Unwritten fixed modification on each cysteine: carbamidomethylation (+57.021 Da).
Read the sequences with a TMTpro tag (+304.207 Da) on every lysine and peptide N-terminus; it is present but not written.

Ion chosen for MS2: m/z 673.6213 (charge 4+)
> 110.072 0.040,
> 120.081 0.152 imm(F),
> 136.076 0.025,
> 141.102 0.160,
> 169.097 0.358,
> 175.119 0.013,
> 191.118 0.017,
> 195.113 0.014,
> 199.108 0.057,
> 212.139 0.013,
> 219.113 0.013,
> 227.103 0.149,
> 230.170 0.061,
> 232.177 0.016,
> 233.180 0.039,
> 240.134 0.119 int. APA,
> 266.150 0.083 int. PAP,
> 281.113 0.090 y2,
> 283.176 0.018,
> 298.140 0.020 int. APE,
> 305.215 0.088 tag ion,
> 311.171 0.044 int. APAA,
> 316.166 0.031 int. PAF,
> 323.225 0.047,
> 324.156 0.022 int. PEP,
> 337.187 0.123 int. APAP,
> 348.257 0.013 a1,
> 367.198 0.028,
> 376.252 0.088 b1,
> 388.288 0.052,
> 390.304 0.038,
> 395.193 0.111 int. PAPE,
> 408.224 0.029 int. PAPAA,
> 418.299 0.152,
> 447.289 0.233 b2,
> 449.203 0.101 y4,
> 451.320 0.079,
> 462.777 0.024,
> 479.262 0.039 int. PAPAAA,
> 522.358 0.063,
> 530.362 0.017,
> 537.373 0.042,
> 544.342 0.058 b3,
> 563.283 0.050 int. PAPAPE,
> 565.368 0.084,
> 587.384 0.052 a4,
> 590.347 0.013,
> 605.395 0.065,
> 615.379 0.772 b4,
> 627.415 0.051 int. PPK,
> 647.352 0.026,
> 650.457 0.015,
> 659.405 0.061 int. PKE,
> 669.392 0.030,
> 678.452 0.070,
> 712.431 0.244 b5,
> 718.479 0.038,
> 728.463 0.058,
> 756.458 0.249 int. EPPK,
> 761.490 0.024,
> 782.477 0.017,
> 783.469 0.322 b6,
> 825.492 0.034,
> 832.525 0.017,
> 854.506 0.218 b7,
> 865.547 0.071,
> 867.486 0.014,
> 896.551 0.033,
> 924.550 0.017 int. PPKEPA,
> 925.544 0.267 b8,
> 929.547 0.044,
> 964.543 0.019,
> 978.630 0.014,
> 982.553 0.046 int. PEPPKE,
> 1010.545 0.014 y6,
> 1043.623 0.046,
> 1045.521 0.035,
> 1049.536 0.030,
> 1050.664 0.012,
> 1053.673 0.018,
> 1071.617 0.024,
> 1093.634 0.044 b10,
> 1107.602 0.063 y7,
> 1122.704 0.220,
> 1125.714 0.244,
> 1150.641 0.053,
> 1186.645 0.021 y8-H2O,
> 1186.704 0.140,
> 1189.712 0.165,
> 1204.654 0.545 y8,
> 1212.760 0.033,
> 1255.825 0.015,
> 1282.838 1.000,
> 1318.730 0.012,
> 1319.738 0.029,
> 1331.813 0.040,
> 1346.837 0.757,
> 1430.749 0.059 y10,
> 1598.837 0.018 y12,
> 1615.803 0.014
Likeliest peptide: AAPAPAAAPAPAPEPPKEPAFD, almost certain
Modifications: only the fixed ones | Bond coverage: 15 of 21 | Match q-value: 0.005 | From protein: Calglandulin (MYL4, A0A9F2NPL7) | Residues: 15-36 | Protein's organism: Python bivittatus

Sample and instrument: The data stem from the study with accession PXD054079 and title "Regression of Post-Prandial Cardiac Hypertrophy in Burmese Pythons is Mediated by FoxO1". The specimen is from Python bivittatus. Sample conditions: material: heart ventricle tissue; mixed: pooled feeding timepoints (TMT multiplex). Proteolysis was carried out with trypsin. Instrument used: Q Exactive HF-X. Multiply charged fragments may be listed at their singly charged m/z, since the data were charge-deconvoluted.